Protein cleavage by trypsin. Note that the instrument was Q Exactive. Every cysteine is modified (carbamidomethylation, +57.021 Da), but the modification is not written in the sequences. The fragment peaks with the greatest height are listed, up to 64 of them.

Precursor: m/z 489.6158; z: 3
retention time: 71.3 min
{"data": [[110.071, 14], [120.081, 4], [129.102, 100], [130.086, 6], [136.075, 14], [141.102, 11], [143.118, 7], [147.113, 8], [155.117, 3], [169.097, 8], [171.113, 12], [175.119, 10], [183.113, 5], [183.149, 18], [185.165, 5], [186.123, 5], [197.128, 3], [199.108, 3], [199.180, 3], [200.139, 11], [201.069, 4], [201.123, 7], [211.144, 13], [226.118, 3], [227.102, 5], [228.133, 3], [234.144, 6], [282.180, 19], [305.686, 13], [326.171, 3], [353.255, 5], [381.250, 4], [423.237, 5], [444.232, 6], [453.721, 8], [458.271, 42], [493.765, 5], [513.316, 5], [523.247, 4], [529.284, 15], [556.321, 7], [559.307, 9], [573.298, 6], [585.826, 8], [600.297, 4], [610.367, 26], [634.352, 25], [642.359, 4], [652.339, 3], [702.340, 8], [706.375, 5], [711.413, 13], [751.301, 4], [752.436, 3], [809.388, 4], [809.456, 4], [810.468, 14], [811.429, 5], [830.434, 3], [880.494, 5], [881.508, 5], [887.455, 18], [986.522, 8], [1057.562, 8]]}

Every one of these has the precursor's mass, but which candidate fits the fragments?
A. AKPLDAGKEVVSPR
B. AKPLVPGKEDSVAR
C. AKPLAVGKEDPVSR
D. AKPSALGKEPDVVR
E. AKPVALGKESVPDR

Option C: AKPLAVGKEDPVSR. Matched b and y ions: 7 for A, 6 for B, 14 for C, 5 for D and 9 for E.

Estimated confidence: confident, 99%
Assigned peaks: 175.119 y(1) +R | 458.271 y(4) +PVS | 573.298 y(5) +D | 702.340 y(6) +E | 830.434 y(7) +K | 887.455 y(8) +G | 444.232 y(8)²⁺ | 986.522 y(9) +V | 493.765 y(9)²⁺ | 1057.562 y(10) +A | 529.284 y(10)²⁺ | 585.826 y(11)²⁺ +L | 634.352 y(12)²⁺ +P | 423.237 y(12)³⁺ | 200.139 b(2) +AK | 183.113 b(2)-NH3 | 197.128 b(4)-NH3²⁺ | 282.180 b(6)-NH3²⁺ | 228.133 AVG internal | 381.250 PLAV internal